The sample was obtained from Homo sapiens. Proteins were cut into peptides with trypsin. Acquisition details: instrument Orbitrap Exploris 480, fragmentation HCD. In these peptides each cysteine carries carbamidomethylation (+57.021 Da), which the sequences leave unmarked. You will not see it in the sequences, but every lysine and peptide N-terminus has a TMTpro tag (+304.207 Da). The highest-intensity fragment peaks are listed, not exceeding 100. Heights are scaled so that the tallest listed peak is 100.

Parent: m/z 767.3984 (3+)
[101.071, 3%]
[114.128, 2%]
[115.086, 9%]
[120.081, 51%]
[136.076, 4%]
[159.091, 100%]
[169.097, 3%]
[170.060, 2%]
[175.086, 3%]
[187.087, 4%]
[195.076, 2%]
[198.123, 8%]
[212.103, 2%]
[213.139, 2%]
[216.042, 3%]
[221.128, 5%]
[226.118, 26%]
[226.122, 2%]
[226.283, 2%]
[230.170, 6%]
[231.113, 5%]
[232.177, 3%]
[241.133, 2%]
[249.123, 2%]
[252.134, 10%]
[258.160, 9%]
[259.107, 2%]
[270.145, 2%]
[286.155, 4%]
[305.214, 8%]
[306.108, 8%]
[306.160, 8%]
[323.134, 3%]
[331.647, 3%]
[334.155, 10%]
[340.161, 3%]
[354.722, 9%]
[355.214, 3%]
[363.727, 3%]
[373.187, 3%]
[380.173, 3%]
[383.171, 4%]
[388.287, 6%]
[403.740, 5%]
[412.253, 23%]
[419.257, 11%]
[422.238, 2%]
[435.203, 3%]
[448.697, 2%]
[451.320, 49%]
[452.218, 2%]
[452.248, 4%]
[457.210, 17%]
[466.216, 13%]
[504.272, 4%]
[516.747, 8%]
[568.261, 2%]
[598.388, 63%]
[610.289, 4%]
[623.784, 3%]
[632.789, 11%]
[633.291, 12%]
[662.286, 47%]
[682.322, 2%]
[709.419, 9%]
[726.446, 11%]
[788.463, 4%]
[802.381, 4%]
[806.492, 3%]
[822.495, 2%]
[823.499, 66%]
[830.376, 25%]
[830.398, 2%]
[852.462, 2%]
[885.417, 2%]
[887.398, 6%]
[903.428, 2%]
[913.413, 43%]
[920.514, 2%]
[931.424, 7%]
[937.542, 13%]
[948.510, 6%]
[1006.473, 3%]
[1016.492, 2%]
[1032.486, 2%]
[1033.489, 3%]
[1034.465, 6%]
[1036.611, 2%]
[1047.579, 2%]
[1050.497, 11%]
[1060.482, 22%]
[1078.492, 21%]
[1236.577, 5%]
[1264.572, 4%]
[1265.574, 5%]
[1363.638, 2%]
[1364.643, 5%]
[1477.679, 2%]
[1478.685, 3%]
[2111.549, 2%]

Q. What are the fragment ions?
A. 451.32 = y1 +K, 598.39 = y2 +F, 726.45 = y3 +Q, 363.73 = y3^2+, 823.50 = y4 +P, 412.25 = y4^2+, 937.54 = y5 +N, 1036.61 = y6 +V, 419.26 = b1 +N, 662.29 = b2 +Y(+79.97), 830.38 = b4 +PA, 931.42 = b5 +T, 1078.49 = b6 +F, 1264.57 = b7 +W, 1363.64 = b8 +V, 1477.68 = b9 +N, 709.42 = y3-NH3, 355.21 = y3-NH3^2+, 403.74 = y4-NH3^2+, 920.51 = y5-NH3, 913.41 = b5-H2O, 1060.48 = b6-H2O, 802.38 = a4, 903.43 = a5, 1050.50 = a6, 1236.58 = a7, 169.10 = PA internal, 198.12 = PQ-CO internal, 212.10 = NP internal, 221.13 = TF-CO internal, 226.12 = PQ internal, 231.11 = TF-H2O internal, 249.12 = TF internal, 252.13 = PAT-H2O internal, 258.16 = WV-CO internal, 270.15 = PAT internal, 286.16 = WV internal, 306.16 = FW-CO internal, 334.16 = FW internal, 340.16 = NPQ internal, 373.19 = PQF internal, 435.20 = TFW internal, 101.07 = Q immonium, 120.08 = F immonium, 136.08 = Y immonium, 159.09 = W immonium, 216.04 = Y(ph) immonium, 305.21 = intact tag, 1265.57 = b7 iso1, 1478.69 = b9 iso1

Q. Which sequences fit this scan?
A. NY(+79.97)PATFWVNPQFK (almost certain, 99%)

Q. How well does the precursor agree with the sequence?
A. The calculated value is m/z 767.3969, and the resulting error is +2.0 ppm.

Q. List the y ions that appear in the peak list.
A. y1, y2, y3, y4, y5 and y6.

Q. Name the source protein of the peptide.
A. Calpain-1 catalytic subunit (CAPN1, P07384), residues 386 to 398.